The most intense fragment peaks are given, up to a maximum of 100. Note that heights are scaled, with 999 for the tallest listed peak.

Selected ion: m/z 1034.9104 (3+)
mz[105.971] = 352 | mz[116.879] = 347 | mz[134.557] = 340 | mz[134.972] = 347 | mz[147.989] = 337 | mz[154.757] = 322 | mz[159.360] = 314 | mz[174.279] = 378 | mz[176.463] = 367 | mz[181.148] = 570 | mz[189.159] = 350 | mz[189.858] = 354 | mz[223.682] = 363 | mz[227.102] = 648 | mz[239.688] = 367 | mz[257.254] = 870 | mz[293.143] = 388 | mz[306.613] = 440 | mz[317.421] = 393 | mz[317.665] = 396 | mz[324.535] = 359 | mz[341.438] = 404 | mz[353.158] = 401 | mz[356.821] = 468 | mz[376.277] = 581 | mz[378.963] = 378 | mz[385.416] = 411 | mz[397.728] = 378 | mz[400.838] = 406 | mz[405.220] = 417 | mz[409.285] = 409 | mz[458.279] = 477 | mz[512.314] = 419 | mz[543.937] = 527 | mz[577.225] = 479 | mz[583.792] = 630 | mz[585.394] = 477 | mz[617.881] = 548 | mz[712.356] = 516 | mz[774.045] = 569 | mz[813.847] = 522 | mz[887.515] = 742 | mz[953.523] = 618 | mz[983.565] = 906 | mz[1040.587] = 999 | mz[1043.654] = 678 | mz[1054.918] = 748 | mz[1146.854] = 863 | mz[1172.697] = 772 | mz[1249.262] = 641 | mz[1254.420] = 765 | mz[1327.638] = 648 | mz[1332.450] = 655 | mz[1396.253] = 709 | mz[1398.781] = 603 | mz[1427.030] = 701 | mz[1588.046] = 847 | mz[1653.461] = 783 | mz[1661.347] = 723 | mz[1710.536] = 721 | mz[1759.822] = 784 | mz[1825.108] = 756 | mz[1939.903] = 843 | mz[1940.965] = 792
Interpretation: [+229.1629]-VEIK[+229.1629]DEPEPEPEVLGPPNGLEK[+229.1629]
P(correct): 90%
Backbone bonds with an ion: 7 of 21 | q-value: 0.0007 | Source protein: Lupus La protein (MGAL_10B084019, A0A8B6G660) | Precursor neutral mass: 3101.709 Da | Order not fixed by the main ion series: V1-E2, I3-D5, P7-E8, P9-L14, P16-E21
Marked peaks: 376.277 is y1 +K[+229.1629], 983.565 is y7, 1040.587 is y8 +G, 458.279 is b2 +[+229.1629]-VE, 1043.654 is b5 +IK[+229.1629]D, 1172.697 is b6 +E, 1398.781 is b8 +PE

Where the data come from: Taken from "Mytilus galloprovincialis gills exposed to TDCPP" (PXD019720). Sample: Mytilus galloprovincialis. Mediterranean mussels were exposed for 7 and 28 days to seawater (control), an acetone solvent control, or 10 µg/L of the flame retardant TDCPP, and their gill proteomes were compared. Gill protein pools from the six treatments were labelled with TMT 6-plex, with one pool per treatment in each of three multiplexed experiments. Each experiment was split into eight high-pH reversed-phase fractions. Recorded for this sample: run type: fraction series; material: gills; mixed conditions: control, solvent control (acetone) and TDCPP 10 µg/L at 7 and 28 days; extract: high pH reversed-phase peptide fraction; fraction: fraction 3. The digest was prepared with trypsin. Run on LTQ Orbitrap Elite.